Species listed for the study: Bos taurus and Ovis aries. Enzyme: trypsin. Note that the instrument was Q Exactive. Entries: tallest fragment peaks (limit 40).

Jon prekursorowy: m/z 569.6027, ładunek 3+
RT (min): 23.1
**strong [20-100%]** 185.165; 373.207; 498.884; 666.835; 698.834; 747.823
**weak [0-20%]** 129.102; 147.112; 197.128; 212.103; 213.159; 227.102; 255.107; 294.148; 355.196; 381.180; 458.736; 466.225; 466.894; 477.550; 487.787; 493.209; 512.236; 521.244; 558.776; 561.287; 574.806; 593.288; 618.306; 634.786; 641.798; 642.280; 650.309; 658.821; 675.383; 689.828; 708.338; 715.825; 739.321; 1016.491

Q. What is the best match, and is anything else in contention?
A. IVPNS(+79.97)AEERLHSM(+15.99)K 0.99

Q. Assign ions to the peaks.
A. [(129.102, "y(1)-18"), (147.112, "y(1)"), (185.165, "a(2)"), (197.128, "internal VP"), (212.103, "internal PN"), (213.159, "b(2)"), (294.148, "y(2)"), (381.180, "y(3)"), (458.736, "y(7)^2"), (498.884, "y(12)^3"), (558.776, "y(9)^2"), (593.288, "y(10)-98^2"), (642.280, "y(10)^2"), (650.309, "y(11)-98^2"), (698.834, "y(12)-98^2"), (715.825, "y(12)-64^2"), (747.823, "y(12)^2")]